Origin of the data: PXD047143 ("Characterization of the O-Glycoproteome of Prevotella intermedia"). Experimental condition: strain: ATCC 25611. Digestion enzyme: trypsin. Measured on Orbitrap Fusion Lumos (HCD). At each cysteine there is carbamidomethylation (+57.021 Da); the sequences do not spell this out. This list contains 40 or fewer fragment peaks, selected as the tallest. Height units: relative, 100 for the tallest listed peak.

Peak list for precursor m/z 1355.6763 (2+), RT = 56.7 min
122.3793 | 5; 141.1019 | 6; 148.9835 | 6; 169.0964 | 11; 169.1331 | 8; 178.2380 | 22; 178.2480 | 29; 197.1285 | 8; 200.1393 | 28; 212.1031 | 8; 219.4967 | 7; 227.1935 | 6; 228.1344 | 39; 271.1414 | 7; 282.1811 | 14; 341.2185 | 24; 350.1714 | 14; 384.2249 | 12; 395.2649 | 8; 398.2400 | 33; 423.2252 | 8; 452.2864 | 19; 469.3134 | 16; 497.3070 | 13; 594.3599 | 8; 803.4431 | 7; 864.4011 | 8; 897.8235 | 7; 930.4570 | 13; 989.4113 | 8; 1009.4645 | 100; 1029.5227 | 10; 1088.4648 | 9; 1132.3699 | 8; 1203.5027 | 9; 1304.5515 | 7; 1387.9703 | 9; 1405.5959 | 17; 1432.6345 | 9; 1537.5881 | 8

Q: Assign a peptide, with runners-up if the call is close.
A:
#1 NLIGVPVPPGFTITTDVCNEYFEK	secure

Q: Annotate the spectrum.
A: 169.1331 -> internal-VP-CO, 197.1285 -> internal-VP, 200.1393 -> a2, 228.1344 -> b2, 341.2185 -> b3, 398.2400 -> b4, 423.2252 -> y3, 469.3134 -> a5, 497.3070 -> b5, 594.3599 -> b6, 989.4113 -> y7, 1009.4645 -> y17^2, 1088.4648 -> y8, 1203.5027 -> y9, 1304.5515 -> y10, 1405.5959 -> y11